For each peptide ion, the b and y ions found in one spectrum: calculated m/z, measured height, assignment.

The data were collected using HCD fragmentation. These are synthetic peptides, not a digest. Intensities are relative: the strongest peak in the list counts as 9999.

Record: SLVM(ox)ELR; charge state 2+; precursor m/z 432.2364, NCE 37
m/z 175.119 h 9999 assignment y1
m/z 201.123 h 9472 assignment b2
m/z 282.644 h 526 assignment y4²⁺
m/z 288.203 h 6840 assignment y2
m/z 332.178 h 1053 assignment y5²⁺
m/z 417.246 h 6313 assignment y3
m/z 564.281 h 9472 assignment y4
m/z 663.349 h 5263 assignment y5

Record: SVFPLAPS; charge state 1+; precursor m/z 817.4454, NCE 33
m/z 187.108 h 3501 assignment b2
m/z 203.103 h 9999 assignment y2
m/z 274.140 h 7499 assignment y3
m/z 334.176 h 3100 assignment b3
m/z 431.229 h 3300 assignment b4
m/z 484.277 h 6401 assignment y5
m/z 544.313 h 1400 assignment b5
m/z 615.350 h 3798 assignment b6
m/z 631.345 h 2099 assignment y6

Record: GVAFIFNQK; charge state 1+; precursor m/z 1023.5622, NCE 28
m/z 147.113 h 100 assignment y1
m/z 157.097 h 200 assignment b2
m/z 228.134 h 2300 assignment b3
m/z 275.171 h 800 assignment y2
m/z 375.203 h 5000 assignment b4
m/z 389.214 h 6601 assignment y3
m/z 488.287 h 2800 assignment b5
m/z 536.283 h 9999 assignment y4
m/z 635.355 h 1500 assignment b6
m/z 649.367 h 3300 assignment y5
m/z 749.398 h 600 assignment b7
m/z 796.435 h 2500 assignment y6
m/z 867.472 h 2600 assignment y7
m/z 877.457 h 1500 assignment b8

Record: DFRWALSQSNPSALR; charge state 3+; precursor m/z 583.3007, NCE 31
m/z 175.119 h 800 assignment y1
m/z 263.103 h 100 assignment b2
m/z 272.166 h 3000 assignment y5²⁺
m/z 288.203 h 300 assignment y2
m/z 329.188 h 200 assignment y6²⁺
m/z 338.664 h 400 assignment b5²⁺
m/z 359.240 h 500 assignment y3
m/z 395.206 h 500 assignment b6²⁺
m/z 419.204 h 600 assignment b3
m/z 438.722 h 600 assignment b7²⁺
m/z 446.272 h 1300 assignment y4
m/z 480.249 h 100 assignment y9²⁺
m/z 502.751 h 200 assignment b8²⁺
m/z 543.325 h 9999 assignment y5
m/z 546.267 h 300 assignment b9²⁺
m/z 605.283 h 300 assignment b4
m/z 657.368 h 1800 assignment y6
m/z 676.320 h 2600 assignment b5
m/z 743.400 h 200 assignment y13²⁺
m/z 744.400 h 2900 assignment y7
m/z 789.404 h 3200 assignment b6
m/z 872.458 h 400 assignment y8
m/z 876.436 h 1300 assignment b7
m/z 959.490 h 500 assignment y9
m/z 1004.495 h 700 assignment b8
m/z 1091.527 h 400 assignment b9
m/z 1205.570 h 500 assignment b10

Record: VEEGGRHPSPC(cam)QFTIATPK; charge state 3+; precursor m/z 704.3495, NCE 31
m/z 147.113 h 2273 assignment y1
m/z 229.118 h 5908 assignment b2
m/z 244.166 h 9999 assignment y2
m/z 345.213 h 1817 assignment y3
m/z 358.161 h 682 assignment b3
m/z 416.250 h 454 assignment y4
m/z 475.228 h 4091 assignment b9²⁺
m/z 529.334 h 682 assignment y5
m/z 581.800 h 7729 assignment y10²⁺
m/z 628.305 h 2500 assignment b6
m/z 630.382 h 1136 assignment y6
m/z 667.799 h 454 assignment b12²⁺
m/z 673.842 h 1590 assignment y12²⁺
m/z 741.333 h 1363 assignment b13²⁺
m/z 765.364 h 5000 assignment b7
m/z 777.451 h 1590 assignment y7
m/z 791.857 h 2046 assignment b14²⁺
m/z 848.399 h 1590 assignment b15²⁺
m/z 877.444 h 4772 assignment y16²⁺
m/z 883.918 h 2046 assignment b16²⁺
m/z 905.509 h 1590 assignment y8
m/z 934.441 h 682 assignment b17²⁺
m/z 941.965 h 9770 assignment y17²⁺
m/z 949.449 h 1817 assignment b9
m/z 1006.486 h 5000 assignment y18²⁺
m/z 1065.540 h 1136 assignment y9
m/z 1162.593 h 3864 assignment y10

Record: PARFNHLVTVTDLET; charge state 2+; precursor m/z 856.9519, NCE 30
m/z 120.066 h 200 assignment y1
m/z 249.108 h 300 assignment y2
m/z 325.198 h 200 assignment b3
m/z 362.192 h 800 assignment y3
m/z 418.730 h 1899 assignment b7²⁺
m/z 468.264 h 2300 assignment b8²⁺
m/z 518.788 h 2099 assignment b9²⁺
m/z 568.322 h 1000 assignment b10²⁺
m/z 578.267 h 200 assignment y5
m/z 586.310 h 400 assignment b5
m/z 618.846 h 900 assignment b11²⁺
m/z 676.359 h 9999 assignment b12²⁺
m/z 723.369 h 1000 assignment b6
m/z 732.902 h 1999 assignment b13²⁺
m/z 797.423 h 2199 assignment b14²⁺
m/z 836.453 h 1500 assignment b7
m/z 935.521 h 2900 assignment b8
m/z 1036.569 h 400 assignment b9
m/z 1135.637 h 1000 assignment b10
m/z 1236.685 h 200 assignment b11
m/z 1351.712 h 800 assignment b12
m/z 1464.796 h 300 assignment b13

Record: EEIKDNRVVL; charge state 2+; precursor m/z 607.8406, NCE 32
m/z 132.102 h 400 assignment y1
m/z 231.170 h 900 assignment y2
m/z 259.092 h 6201 assignment b2
m/z 372.177 h 300 assignment b3
m/z 422.256 h 3100 assignment y7²⁺
m/z 443.225 h 1600 assignment b7²⁺
m/z 478.798 h 3100 assignment y8²⁺
m/z 486.340 h 500 assignment y4
m/z 492.759 h 1300 assignment b8²⁺
m/z 542.293 h 2400 assignment b9²⁺
m/z 543.319 h 700 assignment y9²⁺
m/z 600.383 h 6498 assignment y5
m/z 615.298 h 600 assignment b5
m/z 715.410 h 9999 assignment y6
m/z 843.505 h 8900 assignment y7
m/z 885.442 h 300 assignment b7
m/z 956.589 h 3401 assignment y8
m/z 984.511 h 300 assignment b8
m/z 1083.579 h 200 assignment b9
m/z 1085.631 h 100 assignment y9

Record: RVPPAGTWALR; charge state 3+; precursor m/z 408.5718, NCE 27
m/z 175.119 h 1700 assignment y1
m/z 177.118 h 2500 assignment b3²⁺
m/z 225.645 h 1300 assignment b4²⁺
m/z 256.177 h 9999 assignment b2
m/z 261.163 h 400 assignment b5²⁺
m/z 273.163 h 600 assignment y4²⁺
m/z 288.203 h 1700 assignment y2
m/z 289.674 h 300 assignment b6²⁺
m/z 323.687 h 300 assignment y5²⁺
m/z 340.198 h 200 assignment b7²⁺
m/z 353.230 h 2600 assignment b3
m/z 359.240 h 7299 assignment y3
m/z 436.243 h 200 assignment y8²⁺
m/z 521.319 h 3100 assignment b5
m/z 545.319 h 6298 assignment y4
m/z 578.341 h 4599 assignment b6
m/z 646.367 h 900 assignment y5
m/z 679.389 h 1800 assignment b7
m/z 703.389 h 3300 assignment y6
m/z 774.426 h 1000 assignment y7
m/z 871.478 h 100 assignment y8